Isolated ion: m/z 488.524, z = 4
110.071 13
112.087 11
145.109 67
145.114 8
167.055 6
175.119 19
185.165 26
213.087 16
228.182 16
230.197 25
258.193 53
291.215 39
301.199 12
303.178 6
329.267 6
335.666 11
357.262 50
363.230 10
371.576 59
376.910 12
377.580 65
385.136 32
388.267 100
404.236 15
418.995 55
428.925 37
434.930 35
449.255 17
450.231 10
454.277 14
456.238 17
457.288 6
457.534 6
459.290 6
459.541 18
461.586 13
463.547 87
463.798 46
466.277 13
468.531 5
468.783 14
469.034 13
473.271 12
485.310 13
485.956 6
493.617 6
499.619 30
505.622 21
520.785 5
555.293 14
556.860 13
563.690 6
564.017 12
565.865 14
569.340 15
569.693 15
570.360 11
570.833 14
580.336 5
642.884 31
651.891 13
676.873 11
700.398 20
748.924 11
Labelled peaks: {"y1": 291.215, "y2": 388.267, "y7^3": 404.236, "y9^3": 461.586, "b1": 258.193, "b2": 357.262, "b4": 569.340, "b10^3": 466.277, "y3-H3PO4": 457.288, "y7-H3PO4^2": 556.860, "y9-H3PO4^2": 642.884, "y10-H3PO4^2": 700.398, "y11-H3PO4^2": 748.924, "a1": 230.197, "a2": 329.267, "internal PDGD": 385.136, "R-NH3 immonium": 112.087, "intact tag": 145.109}
Suggested sequence: (+144.10)-LVPDGDVK(+144.10)QRS(+79.97)PK(+144.10) (0.99)
Modified residues: an iTRAQ 4-plex tag on the N-terminus, an iTRAQ 4-plex tag on K8, phosphorylation on S11 and an iTRAQ 4-plex tag on K13
Elemental formula: C74[13C]9H144N22[15N]3O26P
Monoisotopic mass: 1950.0665 Da
Share of listed intensity explained: 37%
Bond coverage: 7 of 12
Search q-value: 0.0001
Source protein: SH3 and PX domain-containing protein 2B (Sh3pxd2b, A2AAY5)
Residues: 329-341
Taxon: Mus musculus

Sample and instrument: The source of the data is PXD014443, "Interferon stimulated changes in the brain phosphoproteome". In terms of species, the sample is from Mus musculus. The sample: material: primary astrocytes; extract: singly phosphorylated peptides; fraction: 2. The enzyme used for digestion was trypsin. Data were collected on Q Exactive.